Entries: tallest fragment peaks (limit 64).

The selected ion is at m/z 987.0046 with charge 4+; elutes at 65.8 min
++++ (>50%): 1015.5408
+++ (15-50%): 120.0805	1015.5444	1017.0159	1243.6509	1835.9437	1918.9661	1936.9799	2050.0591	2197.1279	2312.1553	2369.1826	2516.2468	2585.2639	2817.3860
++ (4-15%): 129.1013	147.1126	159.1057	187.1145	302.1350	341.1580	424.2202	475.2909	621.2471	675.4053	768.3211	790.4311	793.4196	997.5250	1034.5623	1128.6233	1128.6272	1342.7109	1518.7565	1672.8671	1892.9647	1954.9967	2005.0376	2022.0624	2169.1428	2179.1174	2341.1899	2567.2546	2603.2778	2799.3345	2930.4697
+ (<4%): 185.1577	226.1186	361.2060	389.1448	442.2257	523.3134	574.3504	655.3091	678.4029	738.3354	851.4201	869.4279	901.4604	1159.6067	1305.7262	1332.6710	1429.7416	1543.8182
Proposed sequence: LVQTVHDLQGTITHEYTLFN(deam)GFSVDLPQDTVNTLK
P(correct): 0.95
Runners-up: none
PTMs: deamidation on N20; Formula: C177H274N44O58; Backbone bonds with an ion: 21 of 34; Precursor neutral mass: 3943.989 Da; Order not fixed by the main ion series: L1-D7, L8-Q9, G10-I12, T13-H14, P27-Q28, N32-L34
Identified fragments: 1015.54 is y9, 2197.13 is b19, 2369.18 is b21, 2050.06 is b18, 120.08 is imm F, 2817.39 is b25, 1918.97 is b17-H2O, 1936.98 is b17, 2585.26 is b23-H2O, 2312.16 is b20, 1835.94 is b16, 1243.65 is y11, 2516.25 is b22, 1017.02 is b18-NH3²⁺, 1672.87 is b15, 790.43 is y7, 2169.14 is a19, 2341.19 is a21, 2603.28 is b23, 1128.63 is y10, 2930.47 is b26, 997.53 is y9-H2O, 302.14 is internal SVD, 475.29 is y4, 2179.12 is b19-H2O, 2799.33 is b25-H2O, 147.11 is y1, 2022.06 is a18, 675.41 is y6, 1034.56 is b9, 1342.71 is y12, 129.10 is y1-H2O, 793.42 is b7, 226.12 is internal PQ, 901.46 is b24³⁺, 1429.74 is y13, 1543.82 is b14, 655.31 is internal PQDTVN, 574.35 is y5, 1305.73 is b12

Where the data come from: Digestion protease: trypsin.